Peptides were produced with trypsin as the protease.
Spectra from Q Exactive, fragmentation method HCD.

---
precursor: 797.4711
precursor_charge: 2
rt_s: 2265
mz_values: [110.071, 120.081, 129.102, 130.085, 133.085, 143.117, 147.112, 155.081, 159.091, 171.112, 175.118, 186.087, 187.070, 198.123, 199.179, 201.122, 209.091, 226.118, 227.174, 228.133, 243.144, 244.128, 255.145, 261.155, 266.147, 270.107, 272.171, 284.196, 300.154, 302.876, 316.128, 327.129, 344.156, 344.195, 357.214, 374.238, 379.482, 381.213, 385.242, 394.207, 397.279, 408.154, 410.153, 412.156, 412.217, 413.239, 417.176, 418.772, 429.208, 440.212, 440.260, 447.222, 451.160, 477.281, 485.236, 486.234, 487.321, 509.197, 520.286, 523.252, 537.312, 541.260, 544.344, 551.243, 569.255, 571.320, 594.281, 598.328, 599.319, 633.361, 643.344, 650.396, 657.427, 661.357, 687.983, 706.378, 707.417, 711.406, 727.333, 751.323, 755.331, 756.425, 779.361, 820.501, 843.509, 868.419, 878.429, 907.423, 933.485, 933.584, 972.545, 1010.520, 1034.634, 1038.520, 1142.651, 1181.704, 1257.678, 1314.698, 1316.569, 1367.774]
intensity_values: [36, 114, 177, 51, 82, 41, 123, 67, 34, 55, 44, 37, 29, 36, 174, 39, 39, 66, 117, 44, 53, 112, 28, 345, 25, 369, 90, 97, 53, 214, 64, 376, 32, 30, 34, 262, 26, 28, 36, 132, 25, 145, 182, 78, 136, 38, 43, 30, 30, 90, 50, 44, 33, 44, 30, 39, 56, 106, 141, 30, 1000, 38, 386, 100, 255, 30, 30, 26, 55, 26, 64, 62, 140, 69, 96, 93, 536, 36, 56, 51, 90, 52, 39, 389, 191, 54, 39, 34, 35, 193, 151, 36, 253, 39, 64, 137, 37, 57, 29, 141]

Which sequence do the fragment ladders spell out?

For precursor m/z 797.4711 and charge 2+: neutral mass 1592.928 Da.

The y ladder begins at 19.018 (water plus a proton) and is read from the C-terminus:
y1 175.118: +156.100 = R
y2 272.171: +97.053 = P
y4 440.260: +168.089 = a gap that may be A + P (this step gives no order)
y5 537.312: +97.052 = P
y6 650.396: +113.084 = L/I
y7 707.417: +57.021 = G
y8 820.501: +113.084 = L/I
y9 933.584: +113.083 = L/I
y10 1034.634: +101.050 = T
y11 1181.704: +147.070 = F
y(n) 1367.774: +186.070 = a gap that may be W, or A + D, or E + G (this step gives no order)
What remains between the final y ion and the whole peptide (MH+)? 226.16 = a gap consistent with L/I + L/I

The b series goes from the N-terminus, and its starting value is a proton (1.007):
b2 227.174: +226.167 = a gap consistent with L/I + L/I
b3 284.196: +57.022 = G
b4 413.239: +129.043 = a gap consistent with E
b6 661.357: +248.118 = a gap that may be F + T (this step gives no order)

What the steps support is <226.167>G<129.043>FTLLGLP<168.089>PR; they leave the rest open. L is written for L/I.

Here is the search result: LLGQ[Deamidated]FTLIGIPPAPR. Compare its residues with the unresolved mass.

LL weighs 226.168, for the gap of 226.167.
Q[Deamidated] weighs 129.043, for the gap of 129.043.
PA weighs 168.090, for the gap of 168.089.
Whole peptide: calculated 1592.929 Da, measured 1592.928.

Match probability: 99%
Fragment annotation: y(5)+ at 537.312, y(7)+ at 707.417, y(8)+ at 820.501, y(10)+ at 1034.634, y(9)+ at 933.584, a(2)+ at 199.179, y(13)+ at 1367.774, y(5)-NH3+ at 520.286, y(11)+ at 1181.704, b(2)+ at 227.174, immonium F at 120.081, b(3)+ at 284.196, y(2)+ at 272.171, b(6)+ at 661.357, b(6)-H2O+ at 643.344, y(6)+ at 650.396, int LGQ[Deamidated] at 300.154, b(7)-H2O+ at 756.425, y(4)+ at 440.260, int LGQ[Deamidated]F at 447.222, y(1)+ at 175.118, b(4)+ at 413.239, a(4)+ at 385.242, y(2)-NH3+ at 255.145, a(6)+ at 633.361, int PPA at 266.147, int LIGI at 397.279